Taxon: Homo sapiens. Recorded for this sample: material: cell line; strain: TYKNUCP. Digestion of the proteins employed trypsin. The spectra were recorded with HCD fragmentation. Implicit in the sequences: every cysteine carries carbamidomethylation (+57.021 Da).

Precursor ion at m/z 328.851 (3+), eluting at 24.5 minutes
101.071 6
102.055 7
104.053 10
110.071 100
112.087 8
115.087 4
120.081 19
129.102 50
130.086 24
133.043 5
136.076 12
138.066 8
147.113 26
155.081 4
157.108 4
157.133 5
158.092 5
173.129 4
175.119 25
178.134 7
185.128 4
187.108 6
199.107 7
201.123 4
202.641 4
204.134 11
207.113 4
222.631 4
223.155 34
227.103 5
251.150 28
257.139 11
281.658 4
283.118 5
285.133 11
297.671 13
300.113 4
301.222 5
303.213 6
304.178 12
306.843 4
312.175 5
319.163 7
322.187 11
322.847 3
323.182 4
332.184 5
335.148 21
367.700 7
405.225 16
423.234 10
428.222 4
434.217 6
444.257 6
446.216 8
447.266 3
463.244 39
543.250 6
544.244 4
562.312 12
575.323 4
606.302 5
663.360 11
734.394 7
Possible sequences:
1. HIATVCRK, probability 99%
PTMs: only the fixed ones; Formula: C41H73N15O11S; Explained intensity: 62%; Bonds covered: 6 of 7; Source protein: EGF domain-specific O-linked N-acetylglucosamine transferase (EOGT, Q5NDL2); Protein positions: 56-63; Organism: Homo sapiens; Stretches of unproven order: H1-I2
Fragment ions:
H immonium	110.07
R-17 immonium	112.09
y1-18	129.10
y1-17	130.09
C(cam) immonium	133.04
y1	147.11
int. IA-28	157.13
int. TV-28	173.13
int. IA	185.13
int. TV	201.12
a2	223.16
b2	251.15
y4(2+)	281.66
y2	303.21
b3-18	304.18
b3	322.19
p-18(3+)	322.85
p-18(3+)+i	323.18
y5(2+)	332.18
y6(2+)	367.70
b4-18	405.23
b4	423.23
y3-17	446.22
y3	463.24
y4	562.31
y5	663.36
y6	734.39